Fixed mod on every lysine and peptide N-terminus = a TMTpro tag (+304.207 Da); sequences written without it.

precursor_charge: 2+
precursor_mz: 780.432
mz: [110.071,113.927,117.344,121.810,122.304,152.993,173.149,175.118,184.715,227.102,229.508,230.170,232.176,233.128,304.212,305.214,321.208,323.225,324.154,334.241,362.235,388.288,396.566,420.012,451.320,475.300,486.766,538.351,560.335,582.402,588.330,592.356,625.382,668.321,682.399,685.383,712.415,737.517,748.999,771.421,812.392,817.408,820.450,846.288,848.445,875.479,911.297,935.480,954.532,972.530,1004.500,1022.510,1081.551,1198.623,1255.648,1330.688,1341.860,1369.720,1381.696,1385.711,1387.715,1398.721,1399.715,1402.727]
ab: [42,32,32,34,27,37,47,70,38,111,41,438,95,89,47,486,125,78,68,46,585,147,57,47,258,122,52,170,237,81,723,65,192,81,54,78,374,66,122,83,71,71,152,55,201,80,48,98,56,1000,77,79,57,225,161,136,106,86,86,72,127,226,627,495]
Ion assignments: 227.102 int. PE | 305.214 intact tag | 324.154 int. PEP | 334.241 a(1) | 362.235 b(1) | 451.320 y(1) | 486.766 y(6)^2+ | 538.351 y(2) | 560.335 a(3) | 588.330 b(3) | 625.382 y(3) | 685.383 b(4) | 712.415 y(4) | 771.421 precursor-H2O^2+ | 820.450 a(5) | 848.445 b(5) | 875.479 y(5) | 935.480 b(6) | 972.530 y(6) | 1004.500 b(7)-H2O | 1022.510 b(7) | 1198.623 y(8)
Top candidate: GPEPYSSSK (99%)
Chemical formula: C57[13C]14H112N12[15N]4O22
Calculated monoisotopic mass: 1558.8488 Da
Matched intensity: 54%
Cleavages seen: 7 of 8
Protein match: 3-keto-steroid reductase/17-beta-hydroxysteroid dehydrogenase 7 (Hsd17b7, O88736)
Organism: Mus musculus
Observed mass: 1558.849 Da
Order not fixed by the main ion series: P2-E3

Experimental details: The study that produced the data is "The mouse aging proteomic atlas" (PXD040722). The sample comes from Mus musculus. Conditions of this sample: strain: C57BL/6J; genotype: wild type; mixed in run: ages 6, 15, 24 and 30 months. Peptides were generated by digestion with trypsin. Instrument used: Orbitrap Fusion Lumos.